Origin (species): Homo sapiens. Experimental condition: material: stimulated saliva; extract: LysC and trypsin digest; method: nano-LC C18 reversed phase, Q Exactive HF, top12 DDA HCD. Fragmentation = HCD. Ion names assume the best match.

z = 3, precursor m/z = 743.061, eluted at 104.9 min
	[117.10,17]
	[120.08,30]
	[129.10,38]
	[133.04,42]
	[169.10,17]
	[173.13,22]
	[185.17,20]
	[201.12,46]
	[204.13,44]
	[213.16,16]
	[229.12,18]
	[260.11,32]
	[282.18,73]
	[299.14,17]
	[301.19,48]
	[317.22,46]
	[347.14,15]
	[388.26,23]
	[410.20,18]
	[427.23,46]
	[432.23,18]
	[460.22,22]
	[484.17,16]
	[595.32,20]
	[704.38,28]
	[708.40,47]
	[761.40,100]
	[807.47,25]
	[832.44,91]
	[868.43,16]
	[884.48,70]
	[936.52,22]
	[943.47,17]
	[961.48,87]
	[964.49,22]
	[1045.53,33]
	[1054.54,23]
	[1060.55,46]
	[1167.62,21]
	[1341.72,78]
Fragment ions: 204.13 = y2 +GK, 317.22 = y3 +L, 388.26 = y4 +A, 704.38 = y7 +GMQ, 761.40 = y8 +G, 832.44 = y9 +A, 961.48 = y10 +E, 1060.55 = y11 +V, 1341.72 = y14 +PAI, 884.48 = y18++, 964.49 = y19++ +C(+57.02), 201.12 = b2 +LS, 460.22 = b4 +VC(+57.02), 1054.54 = b10, 1167.62 = b11 +I, 129.10 = y1-H2O, 943.47 = y10-H2O, 282.18 = b3-H2O, 868.43 = b8-H2O, 173.13 = a2, 432.23 = a4, 169.10 = PA internal, 185.17 = IV-CO internal, 213.16 = IV internal, 229.12 = VE internal, 260.11 = VC(+57.02) internal, 299.14 = PSN internal, 347.14 = SVC(+57.02) internal, 427.23 = PSNK internal, 595.32 = PSNKPA internal, 133.04 = C(cam) immonium
Suggested sequence: LSVC(+57.02)PSNKPAIVEAGGMQALGK
Confidence in the match: almost certain
Mods: carbamidomethylation on C4 | Monoisotopic mass: 2226.1501 Da | Cleavages seen: 13 of 21 | Source protein: Junction plakoglobin (JUP, P14923) | Position in protein: 338-359 | Organism: Homo sapiens | Observed mass: 2226.161 Da | Order taken from the database: L1-S2, P5-K8, P9-A10, G16-Q18, G21-K22